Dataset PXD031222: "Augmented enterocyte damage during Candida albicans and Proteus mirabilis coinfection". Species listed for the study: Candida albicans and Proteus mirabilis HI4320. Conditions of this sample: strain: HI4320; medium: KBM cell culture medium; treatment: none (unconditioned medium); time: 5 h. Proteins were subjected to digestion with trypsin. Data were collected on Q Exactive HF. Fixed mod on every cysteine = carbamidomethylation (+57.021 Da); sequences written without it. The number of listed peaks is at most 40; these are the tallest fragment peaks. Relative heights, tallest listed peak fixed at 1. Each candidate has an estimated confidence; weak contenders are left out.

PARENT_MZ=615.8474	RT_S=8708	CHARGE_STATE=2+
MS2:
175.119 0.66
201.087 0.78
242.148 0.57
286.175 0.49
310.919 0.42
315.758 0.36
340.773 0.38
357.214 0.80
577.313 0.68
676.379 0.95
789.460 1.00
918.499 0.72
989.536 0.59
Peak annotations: 175.119 -> y1 +R; 577.313 -> y5; 676.379 -> y6 +V; 789.460 -> y7 +I; 918.499 -> y8 +E; 989.536 -> y9 +A; 242.148 -> b3 +AGI; 201.087 -> internal AE
First choice: AGIAEIVTAMVR 99%
Modified residues: none
Molecular formula: C53H95N15O16S
Precursor mass error: +0.0 ppm
Explained intensity: 71%
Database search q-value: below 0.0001
Protein: Peptidase T (pepT, B4EVF6)
Protein's organism: Proteus mirabilis
Observed mass: 1229.680 Da